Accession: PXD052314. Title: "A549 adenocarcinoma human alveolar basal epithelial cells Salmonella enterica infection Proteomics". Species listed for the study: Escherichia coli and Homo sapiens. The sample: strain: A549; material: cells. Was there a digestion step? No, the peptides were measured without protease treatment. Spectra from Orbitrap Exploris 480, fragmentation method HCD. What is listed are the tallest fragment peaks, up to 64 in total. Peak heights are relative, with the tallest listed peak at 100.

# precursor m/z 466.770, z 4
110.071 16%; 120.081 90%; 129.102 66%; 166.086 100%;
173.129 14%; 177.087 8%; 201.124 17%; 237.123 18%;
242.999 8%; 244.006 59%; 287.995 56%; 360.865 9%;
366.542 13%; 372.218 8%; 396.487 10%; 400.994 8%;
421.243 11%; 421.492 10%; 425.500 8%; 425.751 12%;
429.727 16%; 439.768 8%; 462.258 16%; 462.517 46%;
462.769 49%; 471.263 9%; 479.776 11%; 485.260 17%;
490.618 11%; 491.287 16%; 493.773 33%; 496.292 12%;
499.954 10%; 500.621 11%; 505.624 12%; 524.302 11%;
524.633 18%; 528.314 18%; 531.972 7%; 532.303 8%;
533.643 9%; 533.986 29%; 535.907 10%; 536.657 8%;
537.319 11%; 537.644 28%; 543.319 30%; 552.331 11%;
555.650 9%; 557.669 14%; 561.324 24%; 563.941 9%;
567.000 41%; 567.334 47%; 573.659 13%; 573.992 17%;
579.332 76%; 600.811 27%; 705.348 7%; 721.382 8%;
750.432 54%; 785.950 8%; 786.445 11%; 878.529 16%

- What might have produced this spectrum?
  #1 KHRQGKNHKMRIIAF [0.99]

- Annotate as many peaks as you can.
  y1 166.086
y2 237.123
y6 750.432
y7 878.529
y7^2 439.768
y13^3 533.643
y14^3 579.332
b8^2 493.773
b9^3 372.218
b12^3 505.624
b13^3 543.319
b14^3 567.000
b8-NH3^2 485.260
precursor-NH3^4 462.517
H immonium 110.071
F immonium 120.081
precursor-NH3^4 M+1 462.769
b14^3 M+1 567.334

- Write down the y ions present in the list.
  y1, y2, y6, y7, y13 and y14.

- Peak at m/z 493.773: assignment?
  Ion: b8^2. m/z: 493.773. Corresponds to the first 8 residues (KHRQGKNH), charge 2+.

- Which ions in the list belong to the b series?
  b8, b9, b12, b13 and b14.